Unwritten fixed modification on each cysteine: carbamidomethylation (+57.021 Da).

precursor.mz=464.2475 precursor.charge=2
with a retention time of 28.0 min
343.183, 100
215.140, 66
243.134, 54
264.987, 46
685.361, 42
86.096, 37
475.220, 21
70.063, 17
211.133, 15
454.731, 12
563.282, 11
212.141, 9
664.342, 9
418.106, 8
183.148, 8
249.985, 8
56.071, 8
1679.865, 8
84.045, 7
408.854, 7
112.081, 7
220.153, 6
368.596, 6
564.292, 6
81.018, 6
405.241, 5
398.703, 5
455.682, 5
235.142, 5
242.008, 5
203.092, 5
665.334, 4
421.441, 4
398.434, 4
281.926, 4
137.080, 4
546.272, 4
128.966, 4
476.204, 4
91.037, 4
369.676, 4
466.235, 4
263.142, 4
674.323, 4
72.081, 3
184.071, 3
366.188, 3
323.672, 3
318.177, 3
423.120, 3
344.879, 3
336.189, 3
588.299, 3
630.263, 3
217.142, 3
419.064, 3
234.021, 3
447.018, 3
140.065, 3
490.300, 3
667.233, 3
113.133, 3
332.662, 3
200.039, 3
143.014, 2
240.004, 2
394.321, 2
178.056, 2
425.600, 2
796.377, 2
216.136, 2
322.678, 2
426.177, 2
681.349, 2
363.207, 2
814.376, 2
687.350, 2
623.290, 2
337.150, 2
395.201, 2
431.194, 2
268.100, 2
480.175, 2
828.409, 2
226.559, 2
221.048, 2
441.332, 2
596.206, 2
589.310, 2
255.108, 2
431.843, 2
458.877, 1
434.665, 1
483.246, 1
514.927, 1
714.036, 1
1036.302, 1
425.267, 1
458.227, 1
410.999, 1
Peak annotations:
475.220  y5
588.299  y6 +L
685.361  y7 +P
343.183  y7²⁺
243.134  b2 +LE
796.377  y8-H2O
398.703  y8-H2O²⁺
215.140  a2
70.063  Imm-P
84.045  Imm-E-H2O
86.096  Imm-L/I
Peptide call: LEPLGGGER, probability 0.75
Precursor neutral mass: 926.480 Da

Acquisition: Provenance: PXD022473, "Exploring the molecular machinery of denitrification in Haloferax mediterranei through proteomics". The material is from Haloferax mediterranei ATCC 33500. Sample conditions: strain: R-4 (ATCC 33500); material: membrane fraction (detergent micelles); genotype: wild type; treatment: anaerobic with 50 mM nitrate (denitrifying); time: 6 days anaerobic incubation; medium: 20% salt water with 0.5% yeast extract; extract: Triton X-100 solubilised membrane proteins; method: reversed-phase peptide LC, positive ESI QTOF, Auto MS/MS. Protein digestion was performed with trypsin. For these spectra the fragmentation method was CID.